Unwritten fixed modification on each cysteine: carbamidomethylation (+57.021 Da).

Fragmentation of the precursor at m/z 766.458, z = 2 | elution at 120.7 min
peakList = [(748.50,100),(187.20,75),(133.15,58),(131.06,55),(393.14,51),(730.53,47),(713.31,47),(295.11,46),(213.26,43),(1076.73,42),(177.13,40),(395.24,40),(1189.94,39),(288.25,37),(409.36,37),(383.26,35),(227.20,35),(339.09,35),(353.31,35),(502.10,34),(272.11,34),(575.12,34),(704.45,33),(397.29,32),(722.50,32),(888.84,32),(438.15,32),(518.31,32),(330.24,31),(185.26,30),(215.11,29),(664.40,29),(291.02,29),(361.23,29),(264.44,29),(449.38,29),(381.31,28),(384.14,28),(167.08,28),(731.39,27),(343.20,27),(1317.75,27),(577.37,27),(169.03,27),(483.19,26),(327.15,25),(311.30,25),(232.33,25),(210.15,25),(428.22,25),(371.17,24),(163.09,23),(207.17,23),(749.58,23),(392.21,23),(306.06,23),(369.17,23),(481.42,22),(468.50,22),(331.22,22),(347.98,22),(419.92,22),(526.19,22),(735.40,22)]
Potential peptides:
* TLGAIEVIAYAVLAK	90%
Formula: C72H122N16O20
Bonds covered: 6 of 14
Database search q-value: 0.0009
Residues whose order the peaks leave open: T1-L2, E6-I8, Y10-K15
Peaks accounted for:
  187.20 a2
  215.11 b2
  272.11 b3
  343.20 b4
  428.22 a5
  664.40 y6
  735.40 y7
  1076.73 y10
  1189.94 y11
  1317.75 y13

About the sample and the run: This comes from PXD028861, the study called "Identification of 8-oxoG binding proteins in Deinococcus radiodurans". The sample comes from Deinococcus radiodurans R1 = ATCC 13939 = DSM 20539. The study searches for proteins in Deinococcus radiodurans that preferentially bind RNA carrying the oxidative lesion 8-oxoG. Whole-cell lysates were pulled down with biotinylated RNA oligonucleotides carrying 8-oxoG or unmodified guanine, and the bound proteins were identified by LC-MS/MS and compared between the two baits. Lysates were pulled down with biotinylated 8-oxoG or unmodified 24-mer RNA on streptavidin beads and eluted with high salt. The eluate was run briefly into SDS-PAGE and digested with trypsin in-gel. LC-MS/MS on Orbitrap, with Sequest HT spectral counting. Recorded for this sample: strain: R1 (ATCC 13939); material: whole-cell lysate; genotype: wild type; treatment: 8-oxoG-modified RNA bait; medium: TGY; time: harvested at OD600 0.8; extract: RNA affinity pull-down eluate. The proteins had been digested by trypsin. MS/MS fragmentation: HCD. Low-resolution MS/MS; allow 0.5 m/z on fragment masses.